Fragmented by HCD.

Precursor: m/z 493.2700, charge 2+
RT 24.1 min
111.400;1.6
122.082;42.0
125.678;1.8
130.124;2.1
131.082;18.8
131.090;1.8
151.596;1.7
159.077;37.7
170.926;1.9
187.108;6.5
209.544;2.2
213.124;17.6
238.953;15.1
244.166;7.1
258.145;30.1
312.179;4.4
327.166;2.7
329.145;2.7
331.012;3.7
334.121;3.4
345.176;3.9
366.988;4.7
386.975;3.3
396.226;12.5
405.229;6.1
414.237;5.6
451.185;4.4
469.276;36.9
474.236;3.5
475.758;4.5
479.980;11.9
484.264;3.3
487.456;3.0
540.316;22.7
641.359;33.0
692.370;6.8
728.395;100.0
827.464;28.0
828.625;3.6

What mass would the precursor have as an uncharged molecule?
984.525 Da, where the mass equals 2 times (m/z − 1.00728).

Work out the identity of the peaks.
131.082 [a2], 159.077 [b2], 187.108 [internal VS], 244.166 [y2], 258.145 [b3], 312.179 [y6-H2O^2], 327.166 [b4-H2O], 345.176 [b4], 405.229 [y8-H2O^2], 414.237 [y8^2], 469.276 [y4], 484.264 [precursor-H2O^2], 540.316 [y5], 641.359 [y6], 728.395 [y7], 827.464 [y8]

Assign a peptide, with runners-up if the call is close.
SAVSTAPQPK [near certain]